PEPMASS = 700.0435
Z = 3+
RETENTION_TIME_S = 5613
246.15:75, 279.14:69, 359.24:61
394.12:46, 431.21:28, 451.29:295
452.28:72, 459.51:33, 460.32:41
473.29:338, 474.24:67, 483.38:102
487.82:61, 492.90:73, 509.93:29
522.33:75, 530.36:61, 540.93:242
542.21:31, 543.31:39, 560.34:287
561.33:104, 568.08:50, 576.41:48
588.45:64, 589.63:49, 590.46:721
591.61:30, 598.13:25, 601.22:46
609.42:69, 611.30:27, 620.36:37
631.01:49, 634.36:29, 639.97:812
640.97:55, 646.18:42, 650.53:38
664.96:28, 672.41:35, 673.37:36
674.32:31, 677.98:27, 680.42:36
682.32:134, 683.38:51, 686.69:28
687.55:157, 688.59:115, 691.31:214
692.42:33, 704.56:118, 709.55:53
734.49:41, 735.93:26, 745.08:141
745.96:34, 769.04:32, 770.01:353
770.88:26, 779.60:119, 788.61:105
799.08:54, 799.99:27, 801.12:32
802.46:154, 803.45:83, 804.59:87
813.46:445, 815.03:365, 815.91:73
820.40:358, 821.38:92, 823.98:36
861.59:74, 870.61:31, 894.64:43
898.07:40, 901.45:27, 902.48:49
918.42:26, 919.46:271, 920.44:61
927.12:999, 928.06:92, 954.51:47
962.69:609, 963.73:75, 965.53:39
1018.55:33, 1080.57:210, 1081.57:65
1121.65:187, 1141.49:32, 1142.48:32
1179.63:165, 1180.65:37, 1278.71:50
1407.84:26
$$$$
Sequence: (+304.21)-LGLVDYDVVEMSNLAR [confident]
Modified residues: a TMTpro tag on the N-terminus; Chemical formula: C86[13C]7H153N21[15N]2O29S; Theoretical neutral mass: 2097.1101 Da; Precursor error: -0.7 ppm; Intensity explained: 69%; Backbone bonds with an ion: 13 of 15; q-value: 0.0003; Source protein: Adenylyltransferase and sulfurtransferase MOCS3 (MOCS3, O95396); Organism: Homo sapiens; Precursor neutral mass: 2097.109 Da; Order not shown by the fragments: L1-L3
Explained peaks: b_14++ 927.12, b_9++ 639.97, b_8++ 590.46, b_15++ 962.69, b_12++ 813.46, y_7 820.40, b_11++ 770.01, y_4 473.29, y_8-H2O++ 451.29, y_5 560.34, y_8 919.46, b_7++ 540.93, y_6 691.31, b_7 1080.57, b_8 1179.63, b_4 687.55, b_5 802.46, b_10++ 704.56, y_5 13C 561.33, b_6++ 483.38, y_7 13C 821.38, b_12-H2O++ 804.59, b_5 13C 803.45, y_2 246.15, y_4 13C 474.24, b_7 13C 1081.57, b_3 588.45, y_8 13C 920.44, y_3 359.24, b_9 1278.71, y_8++ 460.32, y_5-NH3 543.31, b_6 965.53, b_8 13C 1180.65, y_6-H2O 673.37, y_6 13C 692.42, y_9 1018.55, y_9++ 509.93, y_8-H2O 901.45, b_10 1407.84

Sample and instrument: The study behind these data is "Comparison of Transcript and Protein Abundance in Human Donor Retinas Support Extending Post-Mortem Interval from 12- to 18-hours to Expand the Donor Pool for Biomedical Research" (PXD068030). The sample comes from Homo sapiens. The sample: material: retina (macular punch inferior to fovea); mixed in multiplex: post-mortem interval 12 h and 18 h, 7 donors; fraction: high pH fraction 26% acetonitrile. Protein cleavage by trypsin. Spectra were acquired by CID fragmentation; the instrument was Orbitrap Eclipse. Fragment tolerance: 0.5 m/z.